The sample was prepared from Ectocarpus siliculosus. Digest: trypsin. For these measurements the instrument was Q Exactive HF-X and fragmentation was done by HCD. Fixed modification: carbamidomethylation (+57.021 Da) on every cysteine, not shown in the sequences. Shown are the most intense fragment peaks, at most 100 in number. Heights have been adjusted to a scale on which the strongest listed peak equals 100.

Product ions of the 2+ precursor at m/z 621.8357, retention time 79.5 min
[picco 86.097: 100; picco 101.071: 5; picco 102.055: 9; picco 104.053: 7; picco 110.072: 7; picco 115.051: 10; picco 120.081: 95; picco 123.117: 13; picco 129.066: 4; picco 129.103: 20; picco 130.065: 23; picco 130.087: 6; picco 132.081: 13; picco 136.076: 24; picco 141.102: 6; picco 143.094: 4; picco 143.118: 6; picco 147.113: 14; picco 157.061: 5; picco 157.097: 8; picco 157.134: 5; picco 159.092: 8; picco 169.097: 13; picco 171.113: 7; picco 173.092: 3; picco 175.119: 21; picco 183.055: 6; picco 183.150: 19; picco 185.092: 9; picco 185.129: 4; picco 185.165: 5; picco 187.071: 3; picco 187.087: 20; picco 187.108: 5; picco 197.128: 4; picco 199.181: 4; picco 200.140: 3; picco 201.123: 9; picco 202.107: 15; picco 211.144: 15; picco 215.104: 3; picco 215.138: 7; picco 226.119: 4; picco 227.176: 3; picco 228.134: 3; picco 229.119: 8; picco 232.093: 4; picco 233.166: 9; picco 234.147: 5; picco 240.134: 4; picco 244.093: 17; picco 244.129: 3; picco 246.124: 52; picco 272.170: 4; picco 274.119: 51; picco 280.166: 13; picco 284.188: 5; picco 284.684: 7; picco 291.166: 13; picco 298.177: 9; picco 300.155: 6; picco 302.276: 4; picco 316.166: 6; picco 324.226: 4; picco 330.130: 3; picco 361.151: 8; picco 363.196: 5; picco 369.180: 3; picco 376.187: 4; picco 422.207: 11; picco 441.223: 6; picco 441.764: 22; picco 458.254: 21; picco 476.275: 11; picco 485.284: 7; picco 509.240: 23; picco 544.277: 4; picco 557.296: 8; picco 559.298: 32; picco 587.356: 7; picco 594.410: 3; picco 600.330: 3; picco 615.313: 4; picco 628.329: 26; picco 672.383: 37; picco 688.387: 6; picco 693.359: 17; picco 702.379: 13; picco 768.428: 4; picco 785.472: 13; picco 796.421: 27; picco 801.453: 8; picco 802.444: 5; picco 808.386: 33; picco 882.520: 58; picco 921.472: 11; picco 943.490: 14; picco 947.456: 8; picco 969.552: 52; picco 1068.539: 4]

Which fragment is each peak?
y1 175.119
y3 458.254
y4 559.298
y5 672.383
y6 785.472
y7 882.520
y7^2 441.764
y8 969.552
y8^2 485.284
b2 274.119
b3 361.151
y3-NH3 441.223
y8-H2O^2 476.275
a2 246.124
int SPL-H2O 280.166
int SPL 298.177
int PLL 324.226
immonium L/I 86.097
immonium W 159.092

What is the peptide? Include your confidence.
SWSPLLTPWR
Probability correct: 0.99
Probably mixed in: KDDVVAPAFLDALSMGSK (3+), giving y1 147.113, y2 234.147, b2 244.129, y3 291.166, y4 422.207, y5 509.240, b5 557.296, b6 628.329, y7 693.359, b8 796.421, y8 808.386, y9 921.472, b9 943.490, y10 1068.539